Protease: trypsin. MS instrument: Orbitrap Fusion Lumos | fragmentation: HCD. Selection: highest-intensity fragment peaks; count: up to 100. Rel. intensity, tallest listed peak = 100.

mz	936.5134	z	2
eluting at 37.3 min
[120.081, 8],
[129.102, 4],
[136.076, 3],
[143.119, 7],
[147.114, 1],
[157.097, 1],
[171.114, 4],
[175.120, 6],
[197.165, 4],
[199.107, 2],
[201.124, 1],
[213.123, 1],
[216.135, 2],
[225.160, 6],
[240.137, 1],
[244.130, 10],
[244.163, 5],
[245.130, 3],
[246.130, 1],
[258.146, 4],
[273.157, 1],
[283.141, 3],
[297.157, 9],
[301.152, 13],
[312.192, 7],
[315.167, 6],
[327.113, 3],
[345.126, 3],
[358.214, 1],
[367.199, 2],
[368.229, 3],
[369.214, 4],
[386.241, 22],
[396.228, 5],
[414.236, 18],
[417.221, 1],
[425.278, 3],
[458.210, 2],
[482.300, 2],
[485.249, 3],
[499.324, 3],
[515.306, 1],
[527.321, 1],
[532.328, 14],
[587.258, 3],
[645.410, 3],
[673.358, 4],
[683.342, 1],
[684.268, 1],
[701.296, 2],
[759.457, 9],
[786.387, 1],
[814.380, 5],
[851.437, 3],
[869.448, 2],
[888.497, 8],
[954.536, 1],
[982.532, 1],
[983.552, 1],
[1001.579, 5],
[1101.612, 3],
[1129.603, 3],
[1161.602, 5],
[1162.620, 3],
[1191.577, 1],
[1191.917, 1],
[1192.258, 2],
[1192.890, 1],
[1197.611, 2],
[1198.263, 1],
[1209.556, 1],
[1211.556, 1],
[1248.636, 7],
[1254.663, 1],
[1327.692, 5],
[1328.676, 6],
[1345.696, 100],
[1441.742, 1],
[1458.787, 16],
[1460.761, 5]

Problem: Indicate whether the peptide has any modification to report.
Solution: Reportable modification: yes; carbamidomethylation on C9.

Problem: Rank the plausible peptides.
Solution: GISGVIPSC(+57.02)IENLPFLR
Probability correct: 99%

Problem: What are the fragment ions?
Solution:
| m/z | ion |
|---|---|
| 175.120 | y1 |
| 532.328 | y4 |
| 645.410 | y5 |
| 759.457 | y6 |
| 888.497 | y7 |
| 1001.579 | y8 |
| 1161.602 | y9 |
| 1248.636 | y10 |
| 1345.696 | y11 |
| 673.358 | y11^2+ |
| 1458.787 | y12 |
| 171.114 | b2 |
| 258.146 | b3 |
| 315.167 | b4 |
| 414.236 | b5 |
| 527.321 | b6 |
| 515.306 | y4-17 |
| 1327.692 | y11-18 |
| 1328.676 | y11-17 |
| 1441.742 | y12-17 |
| 240.137 | b3-18 |
| 297.157 | b4-18 |
| 396.228 | b5-18 |
| 143.119 | a2 |
| 386.241 | a5 |
| 499.324 | a6 |
| 129.102 | int GV-28 |
| 157.097 | int GV |
| 201.124 | int IS |
| 244.130 | int SGV |
| 245.130 | int PF |
| 327.113 | int PSC(+57.02)-18 |
| 345.126 | int PSC(+57.02) |
| 358.214 | int LPF |
| 458.210 | int IPSC(+57.02) |
| 701.296 | int PSC(+57.02)IEN |
| 120.081 | imm. F |

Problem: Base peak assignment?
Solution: The ion observed at m/z 1345.696 is y11. It represents the last 11 residues (PSCIENLPFLR), charge 1+.

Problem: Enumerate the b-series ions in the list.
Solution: b2, b3, b4, b5 and b6.

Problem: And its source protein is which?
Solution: Leucine-rich repeat-containing N-terminal plant-type domain-containing protein (At5g12940, A0A5S9Y5U7), residues 121 to 137 (shared; other genes: 2).

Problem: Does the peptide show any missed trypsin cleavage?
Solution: No missed sites.